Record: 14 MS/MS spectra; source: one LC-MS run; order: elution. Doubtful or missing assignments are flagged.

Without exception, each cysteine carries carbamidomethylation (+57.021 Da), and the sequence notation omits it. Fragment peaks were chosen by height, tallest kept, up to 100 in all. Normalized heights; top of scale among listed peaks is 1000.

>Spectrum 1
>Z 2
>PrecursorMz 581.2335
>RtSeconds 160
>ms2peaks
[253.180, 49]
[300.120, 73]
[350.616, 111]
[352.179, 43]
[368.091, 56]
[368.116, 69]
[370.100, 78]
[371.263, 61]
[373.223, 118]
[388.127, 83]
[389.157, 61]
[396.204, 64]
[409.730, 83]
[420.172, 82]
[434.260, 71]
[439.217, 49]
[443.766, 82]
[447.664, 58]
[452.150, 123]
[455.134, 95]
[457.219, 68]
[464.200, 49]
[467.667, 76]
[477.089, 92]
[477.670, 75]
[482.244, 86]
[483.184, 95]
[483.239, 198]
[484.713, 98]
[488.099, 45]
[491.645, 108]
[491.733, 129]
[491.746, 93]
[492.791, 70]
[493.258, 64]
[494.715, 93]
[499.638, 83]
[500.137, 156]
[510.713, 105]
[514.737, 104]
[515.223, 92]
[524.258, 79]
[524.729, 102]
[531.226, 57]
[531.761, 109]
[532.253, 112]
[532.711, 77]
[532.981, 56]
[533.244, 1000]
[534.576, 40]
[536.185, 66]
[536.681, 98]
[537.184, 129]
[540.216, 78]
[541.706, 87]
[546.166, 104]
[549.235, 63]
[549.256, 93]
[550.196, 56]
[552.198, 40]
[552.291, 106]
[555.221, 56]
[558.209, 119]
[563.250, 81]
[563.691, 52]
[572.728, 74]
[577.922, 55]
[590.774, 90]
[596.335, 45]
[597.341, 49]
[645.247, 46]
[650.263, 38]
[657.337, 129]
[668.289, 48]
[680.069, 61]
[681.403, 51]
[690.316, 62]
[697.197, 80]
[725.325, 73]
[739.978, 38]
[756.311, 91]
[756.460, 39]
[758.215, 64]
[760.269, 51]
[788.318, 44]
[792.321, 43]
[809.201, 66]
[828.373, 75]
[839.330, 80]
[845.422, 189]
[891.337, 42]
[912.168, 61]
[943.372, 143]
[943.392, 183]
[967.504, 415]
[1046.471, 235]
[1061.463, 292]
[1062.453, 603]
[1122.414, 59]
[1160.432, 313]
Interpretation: AM(ox)STSQS(ph)PTR
Confidence in the match: 85%
Also possible: something unlisted - 15%
Mods: oxidation on M2 and phosphorylation on S7
Chemical formula: C41H73N14O21PS
Taxon: Homo sapiens
Stretches of unproven order: A1-M2, S3-S5, P8-R10
Assigned peaks: 373.223 (y3), 540.216 (y4), 668.289 (y5), 943.392 (y8), 650.263 (y5-H2O), 657.337 (y6-H3PO4), 839.330 (y7-NH3), 420.172 (y7-NH3++), 845.422 (y8-H3PO4), 389.157 (b4-H2O), 788.318 (b8-H3PO4), 532.253 (precursor-H3PO4++), 549.235 (precursor-CH4SO++), 572.728 (precursor-NH3++)

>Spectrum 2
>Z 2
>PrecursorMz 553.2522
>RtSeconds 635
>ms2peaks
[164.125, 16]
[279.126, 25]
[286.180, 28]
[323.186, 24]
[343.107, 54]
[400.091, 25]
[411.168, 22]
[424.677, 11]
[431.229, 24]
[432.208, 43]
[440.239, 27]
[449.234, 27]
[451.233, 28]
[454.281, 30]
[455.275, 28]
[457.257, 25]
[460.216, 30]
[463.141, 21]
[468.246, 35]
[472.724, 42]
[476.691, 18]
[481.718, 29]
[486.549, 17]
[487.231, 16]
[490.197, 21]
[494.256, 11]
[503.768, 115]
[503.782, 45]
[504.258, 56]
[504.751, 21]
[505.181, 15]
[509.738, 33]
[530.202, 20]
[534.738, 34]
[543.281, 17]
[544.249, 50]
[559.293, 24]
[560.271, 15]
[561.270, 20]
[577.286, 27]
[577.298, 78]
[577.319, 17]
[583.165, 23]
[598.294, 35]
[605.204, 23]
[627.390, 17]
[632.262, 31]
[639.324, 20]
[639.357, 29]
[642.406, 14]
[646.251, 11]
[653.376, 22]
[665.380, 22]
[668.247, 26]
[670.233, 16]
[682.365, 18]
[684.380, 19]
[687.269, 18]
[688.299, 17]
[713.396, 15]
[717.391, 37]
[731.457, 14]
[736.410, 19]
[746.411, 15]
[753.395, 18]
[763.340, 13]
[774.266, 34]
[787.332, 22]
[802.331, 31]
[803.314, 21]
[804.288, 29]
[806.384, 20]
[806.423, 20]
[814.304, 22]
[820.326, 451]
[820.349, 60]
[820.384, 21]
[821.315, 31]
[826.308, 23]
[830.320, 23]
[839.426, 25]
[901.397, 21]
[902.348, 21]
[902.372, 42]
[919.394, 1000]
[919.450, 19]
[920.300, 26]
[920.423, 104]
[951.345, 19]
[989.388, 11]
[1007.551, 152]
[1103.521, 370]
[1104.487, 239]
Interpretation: SVVY(ph)QQSSK
Confidence in the match: 95%
Mods: phosphorylation on Y4
Chemical formula: C44H73N12O19P
Taxon: Homo sapiens
Stretches of unproven order: Q6-K9
Assigned peaks: 449.234 (y4), 577.298 (y5), 820.326 (y6), 919.394 (y7), 509.738 (y8++), 286.180 (b3), 431.229 (y4-H2O), 432.208 (y4-NH3), 559.293 (y5-H2O), 560.271 (y5-NH3), 901.397 (y7-H2O), 902.372 (y7-NH3), 504.258 (precursor-H3PO4++), 544.249 (precursor-H2O++), 343.107 (int VY(ph))

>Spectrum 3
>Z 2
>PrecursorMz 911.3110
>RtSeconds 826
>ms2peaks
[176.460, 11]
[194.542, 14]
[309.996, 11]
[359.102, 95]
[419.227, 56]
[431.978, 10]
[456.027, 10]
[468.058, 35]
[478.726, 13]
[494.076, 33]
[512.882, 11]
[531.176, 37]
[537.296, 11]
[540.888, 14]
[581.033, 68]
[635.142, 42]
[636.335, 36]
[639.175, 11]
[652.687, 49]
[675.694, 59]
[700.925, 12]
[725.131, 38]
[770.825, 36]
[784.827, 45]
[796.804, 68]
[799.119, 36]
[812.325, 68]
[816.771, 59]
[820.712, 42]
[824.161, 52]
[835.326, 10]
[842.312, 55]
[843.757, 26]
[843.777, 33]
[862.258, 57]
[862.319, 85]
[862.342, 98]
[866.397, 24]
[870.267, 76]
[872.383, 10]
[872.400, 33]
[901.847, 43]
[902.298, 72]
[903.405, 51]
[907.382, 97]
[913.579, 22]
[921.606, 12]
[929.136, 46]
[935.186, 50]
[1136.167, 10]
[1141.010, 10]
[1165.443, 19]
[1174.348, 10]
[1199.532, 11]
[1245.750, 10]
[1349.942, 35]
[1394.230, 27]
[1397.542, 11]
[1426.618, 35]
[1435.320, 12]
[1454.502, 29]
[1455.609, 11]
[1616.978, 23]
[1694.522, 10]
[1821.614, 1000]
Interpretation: TY(ph)AS(ph)GYAHYEEQEN
Confidence in the match: 15%
Also possible: TY(ph)ASGY(ph)AHYEEQEN - 10%; T(ph)YAS(ph)GYAHYEEQEN - 5%; TYAS(ph)GY(ph)AHYEEQEN - 5%; something unlisted - 65%
Same sequence; the site is what is uncertain.
Assigned peaks (top candidate): 1174.348 (b9), 1165.443 (y9-NH3), 862.319 (precursor-H3PO4++), 902.298 (precursor-H2O++), 1821.614 (precursor)

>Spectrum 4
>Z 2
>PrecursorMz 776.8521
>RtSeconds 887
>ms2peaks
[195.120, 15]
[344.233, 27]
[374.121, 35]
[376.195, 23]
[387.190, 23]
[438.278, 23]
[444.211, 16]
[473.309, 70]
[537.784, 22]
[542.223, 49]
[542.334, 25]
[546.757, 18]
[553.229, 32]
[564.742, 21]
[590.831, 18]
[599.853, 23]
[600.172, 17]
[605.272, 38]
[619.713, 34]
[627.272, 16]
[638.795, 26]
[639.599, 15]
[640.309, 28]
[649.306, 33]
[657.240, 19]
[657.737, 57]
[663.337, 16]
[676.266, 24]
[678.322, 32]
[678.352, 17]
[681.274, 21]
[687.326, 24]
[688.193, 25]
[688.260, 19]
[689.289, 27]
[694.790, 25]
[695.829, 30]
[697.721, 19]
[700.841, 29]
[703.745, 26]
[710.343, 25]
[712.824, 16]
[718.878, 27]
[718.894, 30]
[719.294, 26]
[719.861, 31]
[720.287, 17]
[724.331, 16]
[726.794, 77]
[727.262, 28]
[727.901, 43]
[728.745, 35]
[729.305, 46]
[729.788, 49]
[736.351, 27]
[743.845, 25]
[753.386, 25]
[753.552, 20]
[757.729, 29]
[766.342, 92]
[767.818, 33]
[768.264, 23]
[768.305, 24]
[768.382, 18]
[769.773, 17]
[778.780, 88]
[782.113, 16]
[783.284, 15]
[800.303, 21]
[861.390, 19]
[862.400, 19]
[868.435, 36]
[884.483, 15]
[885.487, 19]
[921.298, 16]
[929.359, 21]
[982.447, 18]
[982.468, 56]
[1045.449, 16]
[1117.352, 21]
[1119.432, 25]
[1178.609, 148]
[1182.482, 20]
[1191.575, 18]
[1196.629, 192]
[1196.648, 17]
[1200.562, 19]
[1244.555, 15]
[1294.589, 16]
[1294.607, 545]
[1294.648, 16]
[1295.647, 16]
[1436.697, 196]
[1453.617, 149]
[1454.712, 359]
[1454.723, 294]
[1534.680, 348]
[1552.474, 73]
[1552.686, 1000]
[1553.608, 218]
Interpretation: EEPSQNDIS(ph)PKTK
Confidence in the match: 98%
Mods: phosphorylation on S9
Chemical formula: C61H102N17O28P
Taxon: Homo sapiens
Stretches of unproven order: P3-Q5, N6-D7, P10-K13
Assigned peaks: 473.309 (y4), 640.309 (y5), 753.386 (y6), 982.468 (y8), 1294.607 (y11), 800.303 (b7), 542.334 (y5-H3PO4), 736.351 (y6-NH3), 884.483 (y8-H3PO4), 546.757 (y9-H2O++), 1196.629 (y11-H3PO4), 638.795 (y11-H2O++), 663.337 (y12-H3PO4++), 553.229 (b5-H2O), 783.284 (b7-NH3), 694.790 (b12-H2O++), 1552.686 (precursor)

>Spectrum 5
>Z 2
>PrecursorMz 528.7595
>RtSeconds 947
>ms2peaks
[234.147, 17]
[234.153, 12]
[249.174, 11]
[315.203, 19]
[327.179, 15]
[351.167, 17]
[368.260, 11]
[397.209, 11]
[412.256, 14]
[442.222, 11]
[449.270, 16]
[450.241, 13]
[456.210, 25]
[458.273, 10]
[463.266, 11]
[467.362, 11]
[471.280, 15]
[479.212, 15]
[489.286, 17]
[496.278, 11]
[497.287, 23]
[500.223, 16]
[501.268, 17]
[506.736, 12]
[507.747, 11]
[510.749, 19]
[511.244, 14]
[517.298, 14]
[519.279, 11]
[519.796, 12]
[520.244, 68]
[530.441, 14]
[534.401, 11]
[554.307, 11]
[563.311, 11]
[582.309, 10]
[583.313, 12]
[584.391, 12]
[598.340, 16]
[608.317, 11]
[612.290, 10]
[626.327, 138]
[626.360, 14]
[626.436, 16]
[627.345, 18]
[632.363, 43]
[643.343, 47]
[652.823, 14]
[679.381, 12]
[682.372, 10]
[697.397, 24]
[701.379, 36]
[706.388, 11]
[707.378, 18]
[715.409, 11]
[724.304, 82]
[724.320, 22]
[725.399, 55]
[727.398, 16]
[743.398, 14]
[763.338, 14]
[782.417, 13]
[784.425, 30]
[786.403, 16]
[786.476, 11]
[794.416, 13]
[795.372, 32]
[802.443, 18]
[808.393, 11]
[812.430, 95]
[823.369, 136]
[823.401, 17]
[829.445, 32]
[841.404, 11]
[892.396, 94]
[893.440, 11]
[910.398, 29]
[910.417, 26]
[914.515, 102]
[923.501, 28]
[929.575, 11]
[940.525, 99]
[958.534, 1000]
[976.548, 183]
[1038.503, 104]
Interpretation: RTS(ph)LGEVSK
Confidence in the match: 85%
Also possible: RT(ph)SLGEVSK - 10%
Same sequence; the site is what is uncertain.
Mods: phosphorylation on S3
Chemical formula: C40H74N13O18P
Taxon: Homo sapiens
Stretches of unproven order: R1-S3, G5-E6
Assigned peaks (top candidate): 234.147 (y2), 519.279 (y5), 632.363 (y6), 724.304 (b6), 823.369 (b7), 910.398 (b8), 315.203 (y3-H2O), 501.268 (y5-H2O), 701.379 (y7-H3PO4), 802.443 (y8-H3PO4), 327.179 (b3-H3PO4), 497.287 (b5-H3PO4), 626.327 (b6-H3PO4), 725.399 (b7-H3PO4), 812.430 (b8-H3PO4), 892.396 (b8-H2O), 520.244 (precursor-NH3++)

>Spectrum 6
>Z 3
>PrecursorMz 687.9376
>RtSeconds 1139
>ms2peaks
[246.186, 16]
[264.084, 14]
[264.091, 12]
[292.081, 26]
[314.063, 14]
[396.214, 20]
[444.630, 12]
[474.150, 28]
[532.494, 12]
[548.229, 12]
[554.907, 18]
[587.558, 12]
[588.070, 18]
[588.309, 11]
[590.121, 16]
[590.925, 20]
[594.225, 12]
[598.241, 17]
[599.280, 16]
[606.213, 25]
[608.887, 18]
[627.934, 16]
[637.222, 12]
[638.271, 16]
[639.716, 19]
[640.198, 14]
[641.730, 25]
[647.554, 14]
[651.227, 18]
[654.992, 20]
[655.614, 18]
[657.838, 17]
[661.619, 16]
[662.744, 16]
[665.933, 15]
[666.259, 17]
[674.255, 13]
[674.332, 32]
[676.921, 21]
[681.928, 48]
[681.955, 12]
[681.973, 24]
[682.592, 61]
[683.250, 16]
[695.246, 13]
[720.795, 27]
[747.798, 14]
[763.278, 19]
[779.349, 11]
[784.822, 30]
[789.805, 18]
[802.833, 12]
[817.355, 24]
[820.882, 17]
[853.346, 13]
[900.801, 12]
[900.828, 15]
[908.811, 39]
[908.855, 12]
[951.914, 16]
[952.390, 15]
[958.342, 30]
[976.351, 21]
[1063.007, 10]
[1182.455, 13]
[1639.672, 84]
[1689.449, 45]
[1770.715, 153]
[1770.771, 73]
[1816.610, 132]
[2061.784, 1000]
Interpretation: FANSCDSVY(ph)SACTDGTVK
Confidence in the match: 45%
Also possible: FANSCDSVYS(ph)ACTDGTVK - 5%; something unlisted - 50%
Same sequence; the site is what is uncertain.
Assigned peaks (top candidate): 695.246 (b6), 1816.610 (b16), 681.928 (precursor-H2O+++), 2061.784 (precursor)

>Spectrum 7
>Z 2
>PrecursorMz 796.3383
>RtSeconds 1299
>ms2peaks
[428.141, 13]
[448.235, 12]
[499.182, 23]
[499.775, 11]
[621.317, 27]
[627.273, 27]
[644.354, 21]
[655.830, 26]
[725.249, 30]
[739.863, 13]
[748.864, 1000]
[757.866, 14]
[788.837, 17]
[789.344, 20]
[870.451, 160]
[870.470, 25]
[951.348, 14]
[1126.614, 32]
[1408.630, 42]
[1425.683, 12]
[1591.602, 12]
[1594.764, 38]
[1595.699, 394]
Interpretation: SAEDY(ph)NSSNALNVK
Confidence in the match: 15%
Also possible: SAEDYNS(ph)SNALNVK - 15%; SAEDYNSS(ph)NALNVK - 15%; S(ph)AEDYNSSNALNVK - 5%; something unlisted - 50%
Same sequence; the site is what is uncertain.
Assigned peaks (top candidate): no ion series assigned

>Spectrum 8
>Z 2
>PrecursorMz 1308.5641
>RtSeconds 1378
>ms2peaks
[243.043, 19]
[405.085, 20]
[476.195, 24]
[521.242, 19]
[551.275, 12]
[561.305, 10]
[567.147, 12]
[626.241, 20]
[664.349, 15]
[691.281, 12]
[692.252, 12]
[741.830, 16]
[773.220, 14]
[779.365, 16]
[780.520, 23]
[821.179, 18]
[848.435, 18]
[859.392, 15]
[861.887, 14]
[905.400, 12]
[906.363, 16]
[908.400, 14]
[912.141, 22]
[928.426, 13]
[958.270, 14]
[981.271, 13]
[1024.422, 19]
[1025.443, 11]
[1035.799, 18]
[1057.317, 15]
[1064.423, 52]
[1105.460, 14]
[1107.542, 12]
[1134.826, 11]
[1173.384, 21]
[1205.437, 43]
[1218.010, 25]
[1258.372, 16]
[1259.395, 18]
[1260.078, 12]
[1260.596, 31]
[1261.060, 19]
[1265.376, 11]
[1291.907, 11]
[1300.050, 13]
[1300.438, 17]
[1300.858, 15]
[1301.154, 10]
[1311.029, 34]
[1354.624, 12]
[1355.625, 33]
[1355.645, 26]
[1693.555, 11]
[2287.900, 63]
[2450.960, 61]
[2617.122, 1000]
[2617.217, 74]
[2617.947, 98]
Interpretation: DTSATSQSVNGS(ph)PQAEQPSLESTSK
Confidence in the match: 50%
Also possible: DTSATSQS(ph)VNGSPQAEQPSLESTSK - 5%; something unlisted - 45%
Same sequence; the site is what is uncertain.
Assigned peaks (top candidate): 551.275 (y5), 664.349 (y6), 848.435 (y8), 476.195 (b5), 691.281 (b7), 859.392 (b9-H2O), 1300.050 (precursor-NH3++)

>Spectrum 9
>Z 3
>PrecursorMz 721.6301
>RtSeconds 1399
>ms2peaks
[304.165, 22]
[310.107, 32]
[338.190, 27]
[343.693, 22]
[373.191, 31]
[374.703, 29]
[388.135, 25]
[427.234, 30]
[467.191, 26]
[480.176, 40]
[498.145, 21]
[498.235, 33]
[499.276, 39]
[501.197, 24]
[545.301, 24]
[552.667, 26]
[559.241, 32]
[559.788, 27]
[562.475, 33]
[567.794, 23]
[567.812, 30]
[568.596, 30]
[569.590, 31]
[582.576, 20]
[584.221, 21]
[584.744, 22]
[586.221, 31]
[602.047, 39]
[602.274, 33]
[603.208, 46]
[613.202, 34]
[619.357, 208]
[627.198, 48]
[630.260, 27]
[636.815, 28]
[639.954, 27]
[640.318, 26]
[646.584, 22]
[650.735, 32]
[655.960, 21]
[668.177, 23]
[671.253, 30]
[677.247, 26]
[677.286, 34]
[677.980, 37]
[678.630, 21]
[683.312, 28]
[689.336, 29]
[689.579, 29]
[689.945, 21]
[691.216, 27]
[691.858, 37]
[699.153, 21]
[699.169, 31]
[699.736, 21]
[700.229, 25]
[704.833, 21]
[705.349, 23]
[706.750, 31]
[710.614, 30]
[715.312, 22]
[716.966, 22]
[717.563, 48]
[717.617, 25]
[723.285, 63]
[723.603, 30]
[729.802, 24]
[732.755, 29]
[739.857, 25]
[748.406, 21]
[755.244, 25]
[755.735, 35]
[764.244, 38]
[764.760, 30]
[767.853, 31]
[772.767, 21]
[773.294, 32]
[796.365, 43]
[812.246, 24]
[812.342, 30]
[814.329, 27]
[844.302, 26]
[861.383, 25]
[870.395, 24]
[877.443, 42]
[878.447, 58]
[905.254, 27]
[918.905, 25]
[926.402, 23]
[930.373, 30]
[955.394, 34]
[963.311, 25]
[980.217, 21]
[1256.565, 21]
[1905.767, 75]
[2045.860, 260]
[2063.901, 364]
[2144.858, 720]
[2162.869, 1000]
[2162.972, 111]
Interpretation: QESENS(ph)CNKEEEPVFTR
Confidence in the match: 85%
Also possible: something unlisted - 15%
Mods: phosphorylation on S6
Chemical formula: C84H132N25O38PS
Taxon: Homo sapiens
Stretches of unproven order: Q1-E2, S3-S6, C7-N8, K9-E10, P13-R17
Assigned peaks: 619.357 (y5), 748.406 (y6), 374.703 (y6++), 877.443 (y7), 567.794 (y9++), 704.833 (y11++), 1905.767 (y15), 772.767 (b12++), 796.365 (y13-H3PO4++), 699.736 (b11-NH3++), 2162.869 (precursor)

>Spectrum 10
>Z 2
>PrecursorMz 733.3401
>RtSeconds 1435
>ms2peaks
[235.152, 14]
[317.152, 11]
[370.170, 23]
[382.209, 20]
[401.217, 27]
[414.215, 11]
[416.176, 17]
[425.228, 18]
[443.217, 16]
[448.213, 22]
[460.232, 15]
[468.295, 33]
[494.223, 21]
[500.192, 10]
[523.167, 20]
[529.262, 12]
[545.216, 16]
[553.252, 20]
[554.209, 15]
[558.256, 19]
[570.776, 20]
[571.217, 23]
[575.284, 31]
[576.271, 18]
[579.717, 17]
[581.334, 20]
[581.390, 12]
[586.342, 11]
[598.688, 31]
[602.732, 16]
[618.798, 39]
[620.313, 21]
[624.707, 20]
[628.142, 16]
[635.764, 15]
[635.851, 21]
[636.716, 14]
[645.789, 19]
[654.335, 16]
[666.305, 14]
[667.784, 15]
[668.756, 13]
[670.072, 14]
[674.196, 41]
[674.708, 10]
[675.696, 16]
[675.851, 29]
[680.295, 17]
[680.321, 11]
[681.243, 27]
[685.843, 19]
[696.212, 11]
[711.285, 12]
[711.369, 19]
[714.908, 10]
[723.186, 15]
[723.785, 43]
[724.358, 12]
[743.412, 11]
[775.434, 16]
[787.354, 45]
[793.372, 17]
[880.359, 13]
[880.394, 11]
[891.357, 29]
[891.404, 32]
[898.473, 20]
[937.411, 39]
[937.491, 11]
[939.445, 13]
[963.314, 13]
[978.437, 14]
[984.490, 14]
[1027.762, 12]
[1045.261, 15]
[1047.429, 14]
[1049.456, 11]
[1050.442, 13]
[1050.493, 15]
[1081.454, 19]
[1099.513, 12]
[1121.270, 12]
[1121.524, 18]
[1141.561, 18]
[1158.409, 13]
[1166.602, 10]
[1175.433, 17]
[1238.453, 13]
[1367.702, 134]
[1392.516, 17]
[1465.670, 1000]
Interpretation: SAGEALGSSGT(ph)PPVR
Confidence in the match: 55%
Also possible: SAGEALGSS(ph)GTPPVR - 20%; SAGEALGS(ph)SGTPPVR - 10%
Same sequence; the site is what is uncertain.
Taxon: Homo sapiens
Assigned peaks (top candidate): 468.295 (y4), 793.372 (y7), 880.394 (y8), 937.411 (y9), 1050.493 (y10), 1121.524 (y11), 416.176 (b5), 529.262 (b6), 645.789 (y13-NH3++), 1465.670 (precursor)

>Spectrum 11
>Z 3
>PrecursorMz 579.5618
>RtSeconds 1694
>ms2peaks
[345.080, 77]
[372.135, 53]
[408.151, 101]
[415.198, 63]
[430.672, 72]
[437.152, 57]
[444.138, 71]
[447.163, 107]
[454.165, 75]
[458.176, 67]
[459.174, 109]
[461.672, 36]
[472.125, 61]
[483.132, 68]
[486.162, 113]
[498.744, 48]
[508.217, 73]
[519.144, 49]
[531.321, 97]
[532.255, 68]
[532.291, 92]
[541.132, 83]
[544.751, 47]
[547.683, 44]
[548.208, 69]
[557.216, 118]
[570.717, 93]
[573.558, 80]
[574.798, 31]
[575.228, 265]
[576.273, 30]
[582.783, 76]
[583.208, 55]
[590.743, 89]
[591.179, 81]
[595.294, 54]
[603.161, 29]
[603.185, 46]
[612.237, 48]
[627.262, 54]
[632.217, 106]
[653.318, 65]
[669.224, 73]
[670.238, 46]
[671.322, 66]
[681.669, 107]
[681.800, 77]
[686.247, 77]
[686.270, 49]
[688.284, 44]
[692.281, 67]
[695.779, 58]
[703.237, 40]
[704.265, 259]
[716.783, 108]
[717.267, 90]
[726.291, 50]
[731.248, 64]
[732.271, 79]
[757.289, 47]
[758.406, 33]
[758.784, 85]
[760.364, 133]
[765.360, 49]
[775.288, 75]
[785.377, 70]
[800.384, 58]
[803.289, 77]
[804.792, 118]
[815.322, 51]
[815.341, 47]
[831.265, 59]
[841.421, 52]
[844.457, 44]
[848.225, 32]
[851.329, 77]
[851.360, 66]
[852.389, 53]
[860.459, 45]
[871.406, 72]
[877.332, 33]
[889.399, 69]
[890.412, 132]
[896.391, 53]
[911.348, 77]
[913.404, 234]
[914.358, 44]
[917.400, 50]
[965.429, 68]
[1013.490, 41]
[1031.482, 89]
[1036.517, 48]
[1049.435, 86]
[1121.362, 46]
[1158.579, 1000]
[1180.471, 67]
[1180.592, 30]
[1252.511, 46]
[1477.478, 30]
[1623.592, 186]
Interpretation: LY(ph)EAMCEFHEAEK
Confidence in the match: 90%
Mods: phosphorylation on Y2
Chemical formula: C72H106N17O27PS2
Taxon: Homo sapiens
Stretches of unproven order: Y2-E3, F8-K13
Assigned peaks: 760.364 (y6), 889.399 (y7), 1049.435 (y8), 1180.471 (y9), 590.743 (y9++), 1623.592 (y12), 486.162 (b3), 871.406 (y7-H2O), 803.289 (y12-H2O++), 670.238 (b5-H2O), 458.176 (a3), 573.558 (precursor-H2O+++)

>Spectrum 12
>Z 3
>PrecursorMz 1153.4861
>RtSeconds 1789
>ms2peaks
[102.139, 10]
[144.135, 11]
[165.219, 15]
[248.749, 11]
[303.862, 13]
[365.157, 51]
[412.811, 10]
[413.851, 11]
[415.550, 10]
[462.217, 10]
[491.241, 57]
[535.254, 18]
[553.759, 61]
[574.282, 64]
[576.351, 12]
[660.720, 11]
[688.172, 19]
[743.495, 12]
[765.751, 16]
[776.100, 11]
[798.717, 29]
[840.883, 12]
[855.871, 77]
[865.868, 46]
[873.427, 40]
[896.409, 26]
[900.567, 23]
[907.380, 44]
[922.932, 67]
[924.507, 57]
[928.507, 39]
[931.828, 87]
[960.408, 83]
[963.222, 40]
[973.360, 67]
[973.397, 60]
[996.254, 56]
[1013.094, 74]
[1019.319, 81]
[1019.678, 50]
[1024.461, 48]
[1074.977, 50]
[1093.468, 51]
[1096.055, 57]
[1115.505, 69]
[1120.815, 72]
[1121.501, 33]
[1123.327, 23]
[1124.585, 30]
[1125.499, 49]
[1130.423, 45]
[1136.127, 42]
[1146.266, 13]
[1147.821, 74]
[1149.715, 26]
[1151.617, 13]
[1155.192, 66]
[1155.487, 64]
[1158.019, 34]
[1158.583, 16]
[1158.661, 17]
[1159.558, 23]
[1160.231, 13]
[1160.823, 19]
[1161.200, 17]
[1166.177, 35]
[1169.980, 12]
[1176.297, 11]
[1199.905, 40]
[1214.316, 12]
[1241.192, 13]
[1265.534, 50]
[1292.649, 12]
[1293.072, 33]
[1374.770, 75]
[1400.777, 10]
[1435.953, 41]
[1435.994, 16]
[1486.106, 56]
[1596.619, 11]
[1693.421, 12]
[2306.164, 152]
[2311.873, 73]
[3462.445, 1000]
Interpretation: DELT(ph)DLDQSNVTEETPEGEEHHPVADTENK
Confidence in the match: 30%
Also possible: DELTDLDQS(ph)NVTEETPEGEEHHPVADTENK - 20%; DELTDLDQSNVTEET(ph)PEGEEHHPVADTENK - 5%; something unlisted - 45%
Same sequence; the site is what is uncertain.
Assigned peaks (top candidate): 491.241 (y4), 873.427 (y8), 574.282 (y10++), 1024.461 (y18++), 1074.977 (y19++), 2311.873 (b20), 1115.505 (y20-H2O++), 1293.072 (b23-H3PO4++), 1120.815 (precursor-H3PO4+++), 1147.821 (precursor-NH3+++)

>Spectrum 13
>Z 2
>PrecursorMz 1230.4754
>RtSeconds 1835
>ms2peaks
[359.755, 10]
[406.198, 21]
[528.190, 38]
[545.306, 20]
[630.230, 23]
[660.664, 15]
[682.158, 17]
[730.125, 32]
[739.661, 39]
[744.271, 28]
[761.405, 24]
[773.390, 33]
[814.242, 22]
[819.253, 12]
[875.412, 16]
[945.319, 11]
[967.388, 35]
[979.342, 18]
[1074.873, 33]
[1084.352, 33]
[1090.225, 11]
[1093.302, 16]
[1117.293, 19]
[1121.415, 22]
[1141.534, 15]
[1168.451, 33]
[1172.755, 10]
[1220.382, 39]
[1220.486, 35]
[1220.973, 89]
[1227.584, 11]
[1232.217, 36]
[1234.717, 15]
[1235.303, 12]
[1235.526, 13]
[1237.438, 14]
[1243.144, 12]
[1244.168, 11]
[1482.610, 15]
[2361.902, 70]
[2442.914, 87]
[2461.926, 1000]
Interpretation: GNLY(ph)SFGCPEY(ph)GQLGHNSDGK
Confidence in the match: 35%
Also possible: GNLY(ph)SFGCPEYGQLGHNS(ph)DGK - 25%; something unlisted - 40%
Same sequence; the site is what is uncertain.
Assigned peaks (top candidate): 406.198 (y4), 528.190 (b4), 979.342 (b8), 744.271 (b6-H2O)

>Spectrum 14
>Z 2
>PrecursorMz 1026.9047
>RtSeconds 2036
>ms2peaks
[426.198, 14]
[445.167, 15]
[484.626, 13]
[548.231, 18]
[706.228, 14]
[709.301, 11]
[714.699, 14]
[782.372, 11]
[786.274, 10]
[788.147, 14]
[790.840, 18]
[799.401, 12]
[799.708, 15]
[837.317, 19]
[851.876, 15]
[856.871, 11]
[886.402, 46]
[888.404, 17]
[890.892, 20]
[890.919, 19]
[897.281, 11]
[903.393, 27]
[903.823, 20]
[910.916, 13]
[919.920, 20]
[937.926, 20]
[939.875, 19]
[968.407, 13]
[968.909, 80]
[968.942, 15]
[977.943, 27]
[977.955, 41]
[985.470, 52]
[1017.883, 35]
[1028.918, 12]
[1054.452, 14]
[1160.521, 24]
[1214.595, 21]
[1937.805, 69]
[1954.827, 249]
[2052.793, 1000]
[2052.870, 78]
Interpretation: SSS(ph)MSS(ph)IDLVSASDDVHR
Confidence in the match: 25%
Also possible: SSS(ph)MS(ph)SIDLVSASDDVHR - 20%; something unlisted - 55%
Same sequence; the site is what is uncertain.
Assigned peaks (top candidate): 886.402 (y8), 985.470 (y9), 790.840 (y14++), 939.875 (y16++), 890.892 (y16-H3PO4++), 1017.883 (precursor-H2O++), 2052.793 (precursor)

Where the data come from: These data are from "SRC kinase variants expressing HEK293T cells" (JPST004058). Sample organism: Homo sapiens. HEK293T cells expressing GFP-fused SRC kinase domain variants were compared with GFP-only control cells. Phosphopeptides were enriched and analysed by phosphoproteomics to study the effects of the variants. Experimental condition: strain: HEK293T; material: cell lysate; extract: TiO2 phosphopeptide enrichment. Protease used: trypsin.